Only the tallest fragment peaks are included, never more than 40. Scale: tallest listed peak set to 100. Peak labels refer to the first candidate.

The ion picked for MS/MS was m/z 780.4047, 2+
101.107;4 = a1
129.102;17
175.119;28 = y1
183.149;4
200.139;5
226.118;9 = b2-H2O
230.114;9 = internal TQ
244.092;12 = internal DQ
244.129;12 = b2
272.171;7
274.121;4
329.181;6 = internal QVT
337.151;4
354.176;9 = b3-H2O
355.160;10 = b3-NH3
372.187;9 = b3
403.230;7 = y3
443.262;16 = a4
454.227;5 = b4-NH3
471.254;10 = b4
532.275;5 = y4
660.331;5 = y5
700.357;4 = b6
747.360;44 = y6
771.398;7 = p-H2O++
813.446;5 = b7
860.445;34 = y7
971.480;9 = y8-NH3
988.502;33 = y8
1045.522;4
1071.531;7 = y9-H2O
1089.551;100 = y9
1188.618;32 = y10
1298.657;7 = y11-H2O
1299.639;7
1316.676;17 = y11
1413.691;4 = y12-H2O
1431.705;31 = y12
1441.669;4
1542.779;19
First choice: KDQVTQLSQELDR
Certainty: high, 99%
Mods: none | Monoisotopic mass: 1558.7951 Da | Precursor error: -0.2 ppm | Bond coverage: 11 of 12 | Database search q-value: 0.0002 | Measured neutral mass: 1558.795 Da

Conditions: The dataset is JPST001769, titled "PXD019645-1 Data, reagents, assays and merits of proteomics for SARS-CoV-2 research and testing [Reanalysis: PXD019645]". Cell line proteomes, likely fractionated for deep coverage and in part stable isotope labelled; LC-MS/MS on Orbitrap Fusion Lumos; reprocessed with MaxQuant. The protease used was trypsin. Acquired on Orbitrap Fusion Lumos.